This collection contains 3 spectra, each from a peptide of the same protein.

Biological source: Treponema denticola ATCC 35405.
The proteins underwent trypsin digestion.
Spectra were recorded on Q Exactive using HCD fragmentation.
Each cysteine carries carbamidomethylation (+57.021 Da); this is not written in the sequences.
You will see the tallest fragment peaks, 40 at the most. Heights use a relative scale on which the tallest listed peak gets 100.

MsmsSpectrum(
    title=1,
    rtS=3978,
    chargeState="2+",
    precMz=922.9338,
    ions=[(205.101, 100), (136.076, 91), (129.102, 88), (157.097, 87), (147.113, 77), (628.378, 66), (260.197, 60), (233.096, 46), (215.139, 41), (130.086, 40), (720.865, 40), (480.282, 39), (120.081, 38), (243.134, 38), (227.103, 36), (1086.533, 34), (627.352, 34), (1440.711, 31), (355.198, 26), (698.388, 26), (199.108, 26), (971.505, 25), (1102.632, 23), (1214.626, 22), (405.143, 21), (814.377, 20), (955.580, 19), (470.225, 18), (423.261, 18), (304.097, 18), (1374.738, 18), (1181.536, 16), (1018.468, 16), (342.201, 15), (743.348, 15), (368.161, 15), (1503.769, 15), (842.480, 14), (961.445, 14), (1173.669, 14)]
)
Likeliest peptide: TMGDPEKDCLAFGYLK - almost certain
Annotated peaks: [(205.10, "a2"), (136.08, "Y immonium"), (129.10, "y1-18"), (147.11, "y1"), (260.20, "y2"), (233.10, "b2"), (130.09, "y1-17"), (720.87, "y12(2+)"), (480.28, "y4"), (120.08, "F immonium"), (227.10, "internal PE"), (1086.53, "y9"), (627.35, "y5"), (1440.71, "y12"), (355.20, "internal PEK"), (698.39, "y6"), (199.11, "internal PE-28"), (971.51, "y8"), (1214.63, "y10"), (405.14, "b4"), (470.23, "internal DPEK"), (423.26, "y3"), (304.10, "internal MGD"), (368.16, "internal FGY")]

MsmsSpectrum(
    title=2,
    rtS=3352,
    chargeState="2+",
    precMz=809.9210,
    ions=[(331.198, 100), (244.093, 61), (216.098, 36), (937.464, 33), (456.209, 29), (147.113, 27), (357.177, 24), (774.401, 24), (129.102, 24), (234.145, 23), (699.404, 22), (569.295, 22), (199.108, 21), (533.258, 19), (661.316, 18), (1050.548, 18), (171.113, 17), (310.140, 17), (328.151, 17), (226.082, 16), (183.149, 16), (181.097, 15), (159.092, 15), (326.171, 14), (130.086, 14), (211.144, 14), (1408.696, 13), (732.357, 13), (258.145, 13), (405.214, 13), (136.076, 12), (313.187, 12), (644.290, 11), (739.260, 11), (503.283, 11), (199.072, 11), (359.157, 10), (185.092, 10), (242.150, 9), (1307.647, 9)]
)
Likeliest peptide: IPTEQLYIQSDPSK - almost certain
Annotated peaks: [(331.20, "y3"), (216.10, "internal QS"), (937.46, "y8"), (456.21, "internal PTEQ"), (147.11, "y1"), (774.40, "y7"), (129.10, "y1-18"), (234.15, "y2"), (569.30, "b5"), (199.11, "internal PT"), (533.26, "y5"), (661.32, "y6"), (1050.55, "y9"), (171.11, "internal PT-28"), (310.14, "internal PTE-18"), (328.15, "internal PTE"), (183.15, "a2"), (181.10, "internal PT-18"), (130.09, "y1-17"), (211.14, "b2"), (1408.70, "y12"), (732.36, "internal PTEQLY"), (405.21, "internal QLY"), (136.08, "Y immonium"), (313.19, "y3-18"), (644.29, "y6-17"), (359.16, "internal TEQ"), (185.09, "internal PS"), (242.15, "internal QL"), (1307.65, "y11")]

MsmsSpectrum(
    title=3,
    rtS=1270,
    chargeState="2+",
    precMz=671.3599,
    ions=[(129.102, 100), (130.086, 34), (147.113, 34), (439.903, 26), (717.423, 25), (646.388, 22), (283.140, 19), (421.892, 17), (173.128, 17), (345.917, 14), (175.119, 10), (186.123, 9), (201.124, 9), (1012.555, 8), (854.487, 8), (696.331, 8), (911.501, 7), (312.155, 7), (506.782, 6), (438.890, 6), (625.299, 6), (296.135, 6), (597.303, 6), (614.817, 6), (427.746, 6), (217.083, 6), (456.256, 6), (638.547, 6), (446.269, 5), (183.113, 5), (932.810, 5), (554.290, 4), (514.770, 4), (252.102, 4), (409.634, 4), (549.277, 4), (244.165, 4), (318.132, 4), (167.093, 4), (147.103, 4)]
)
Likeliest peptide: LSETGHASINGKK - almost certain
Annotated peaks: [(129.10, "y1-18"), (130.09, "y1-17"), (147.11, "y1"), (717.42, "y7"), (646.39, "y6"), (173.13, "a2"), (186.12, "internal GK"), (201.12, "b2"), (1012.56, "y10"), (854.49, "y8"), (696.33, "b7"), (911.50, "y9"), (312.16, "b3-18"), (506.78, "y10(2+)"), (625.30, "b6"), (296.14, "internal TGH"), (597.30, "a6"), (614.82, "y12(2+)"), (427.75, "y8(2+)"), (217.08, "internal SE"), (456.26, "y9(2+)"), (446.27, "y4"), (183.11, "b2-18"), (318.13, "internal SET")]

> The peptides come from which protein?
Lipoprotein (TDE_0324, Q73QW9).

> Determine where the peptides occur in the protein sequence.
LSETGHASINGKK (33-45), TMGDPEKDCLAFGYLK (50-65), IPTEQLYIQSDPSK (66-79).

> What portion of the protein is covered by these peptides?
Coverage: 43 of 206 residues, 21%.